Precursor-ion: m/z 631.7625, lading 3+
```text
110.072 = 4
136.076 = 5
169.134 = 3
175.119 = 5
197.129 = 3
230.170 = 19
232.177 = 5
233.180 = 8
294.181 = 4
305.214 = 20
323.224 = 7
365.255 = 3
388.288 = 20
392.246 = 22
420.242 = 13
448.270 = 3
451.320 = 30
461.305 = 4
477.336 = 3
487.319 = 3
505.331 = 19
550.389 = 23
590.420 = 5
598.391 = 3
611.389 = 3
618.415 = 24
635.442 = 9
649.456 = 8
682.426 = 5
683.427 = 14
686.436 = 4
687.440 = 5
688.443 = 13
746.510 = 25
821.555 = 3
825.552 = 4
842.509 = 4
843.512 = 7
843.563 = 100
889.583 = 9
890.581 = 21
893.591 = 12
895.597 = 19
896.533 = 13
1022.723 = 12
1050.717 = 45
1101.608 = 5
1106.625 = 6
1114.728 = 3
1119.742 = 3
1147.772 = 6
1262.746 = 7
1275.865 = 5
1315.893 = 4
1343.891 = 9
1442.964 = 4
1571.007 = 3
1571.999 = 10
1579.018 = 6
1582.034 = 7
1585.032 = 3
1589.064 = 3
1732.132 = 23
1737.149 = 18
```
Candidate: [TMTpro]-SLLK[TMTpro]PPVVK[TMTpro]
Reliability: 99%
Alternatives: -
Mods: a TMTpro tag on the N-terminus, a TMTpro tag on K4 and a TMTpro tag on K9
Elemental formula: C71[13C]21H160N14[15N]6O20
Theoretical neutral mass: 1892.2644 Da
Precursor mass error: +0.6 ppm
Matched intensity: 53%
Protein: Myosin-binding protein C, cardiac-type (MYBPC3, Q14896)
Residues: 182-190
Neutral mass: 1892.266 Da
Specificity: one end was not made by the enzyme
Residues whose order the peaks leave open: none
Ions assigned:
169.134 → internal-PV-CO
197.129 → internal-PV
294.181 → internal-PPV
305.214 → cleaved tag
392.246 → b1+
451.320 → y1+
477.336 → a2+
487.319 → b2-H2O+
505.331 → b2+
550.389 → y2+
590.420 → a3+
618.415 → b3+
649.456 → y3+
746.510 → y4+
843.563 → y5+
1022.723 → a4+
1050.717 → b4+
1147.772 → b5+
1275.865 → y6+
1315.893 → a7+
1343.891 → b7+
1442.964 → b8+

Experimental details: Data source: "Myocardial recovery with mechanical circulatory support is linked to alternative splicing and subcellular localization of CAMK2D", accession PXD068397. Species sampled: Homo sapiens. Cleaved with trypsin. Instrument = Q Exactive HF-X. Fragment peaks have been charge-reduced to 1+ wherever their charge could be determined.